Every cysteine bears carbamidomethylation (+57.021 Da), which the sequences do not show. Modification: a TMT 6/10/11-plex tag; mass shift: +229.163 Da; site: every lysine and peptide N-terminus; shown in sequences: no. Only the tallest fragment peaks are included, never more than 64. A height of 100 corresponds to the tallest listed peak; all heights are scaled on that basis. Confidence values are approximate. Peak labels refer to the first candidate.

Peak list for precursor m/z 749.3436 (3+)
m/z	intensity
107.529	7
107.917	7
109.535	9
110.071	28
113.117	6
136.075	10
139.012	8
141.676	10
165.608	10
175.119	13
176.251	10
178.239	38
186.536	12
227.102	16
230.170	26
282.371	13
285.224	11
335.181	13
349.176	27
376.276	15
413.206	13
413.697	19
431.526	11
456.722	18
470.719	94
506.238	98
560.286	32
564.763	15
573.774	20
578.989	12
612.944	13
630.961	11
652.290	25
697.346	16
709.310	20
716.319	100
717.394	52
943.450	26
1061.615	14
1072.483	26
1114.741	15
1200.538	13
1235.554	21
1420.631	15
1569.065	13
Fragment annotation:
- y1 +R, 175.119
- y6, 716.319
- y8 +NI, 943.450
- y9 +E, 1072.483
- y10 +Y, 1235.554
- y12 +NA, 1420.631
- b3 +SNE, 560.286
- b4 +H, 697.346
- b4 2+, 349.176
- b5 2+ +E, 413.697
- b6 2+ +N, 470.719
- b7 2+ +A, 506.238
- b9 2+ +YE, 652.290
- b10 2+ +N, 709.310
- int(PE), 227.102
- imm(H), 110.071
- imm(Y), 136.075
- intact tag, 230.170
Candidate peptides:
1. SNEHENAYENIPEEEGR, probability 99%
Molecular formula: C90[13C]4H141N26[15N]O37
Matched intensity: 61%
Backbone bonds with an ion: 10 of 16
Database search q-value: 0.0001
Precursor neutral mass: 2245.009 Da

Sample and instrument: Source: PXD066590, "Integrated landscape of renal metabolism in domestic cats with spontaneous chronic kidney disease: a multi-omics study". The origin of the sample is Felis catus. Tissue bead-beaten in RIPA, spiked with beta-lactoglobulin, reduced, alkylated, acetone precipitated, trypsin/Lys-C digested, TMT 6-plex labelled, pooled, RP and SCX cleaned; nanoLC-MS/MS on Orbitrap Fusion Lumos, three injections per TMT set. The sample: material: kidney cortex. Digestion of the proteins employed trypsin. These spectra were measured on Orbitrap Fusion Lumos.